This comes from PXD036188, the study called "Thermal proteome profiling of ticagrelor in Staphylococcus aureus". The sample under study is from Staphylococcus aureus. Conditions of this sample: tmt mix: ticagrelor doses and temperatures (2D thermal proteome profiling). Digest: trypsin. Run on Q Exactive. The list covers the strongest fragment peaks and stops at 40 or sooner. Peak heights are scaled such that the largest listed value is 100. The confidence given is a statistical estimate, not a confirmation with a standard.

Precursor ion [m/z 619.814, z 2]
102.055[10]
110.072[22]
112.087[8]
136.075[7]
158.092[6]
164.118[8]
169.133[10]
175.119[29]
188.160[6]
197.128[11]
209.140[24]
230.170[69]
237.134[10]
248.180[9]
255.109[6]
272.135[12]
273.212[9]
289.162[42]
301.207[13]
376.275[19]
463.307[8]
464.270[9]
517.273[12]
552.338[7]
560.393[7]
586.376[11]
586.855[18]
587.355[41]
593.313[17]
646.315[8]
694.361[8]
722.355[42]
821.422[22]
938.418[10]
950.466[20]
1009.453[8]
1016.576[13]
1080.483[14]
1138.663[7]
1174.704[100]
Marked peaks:
mz,ion
230.170,tag ion
722.355,b(4)
289.162,y(2)
175.119,y(1)
821.422,b(5)
950.466,b(6)
593.313,b(3)
301.207,b(1)
272.135,y(2)-17
517.273,y(4)
938.418,y(7)
102.055,immonium E
273.212,a(1)
464.270,b(2)
694.361,a(4)
646.315,y(5)
112.087,immonium R-17
136.075,immonium Y
158.092,y(1)-17
Interpretation: [TMT6plex]-AYEEVENR [99%]
PTMs: a TMT 6/10/11-plex tag on the N-terminus | Theoretical neutral mass: 1237.6142 Da | Intensity explained: 50% | Cleavages seen: 7 of 7 | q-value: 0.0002 | Observed mass: 1237.613 Da | Residues whose order the peaks leave open: none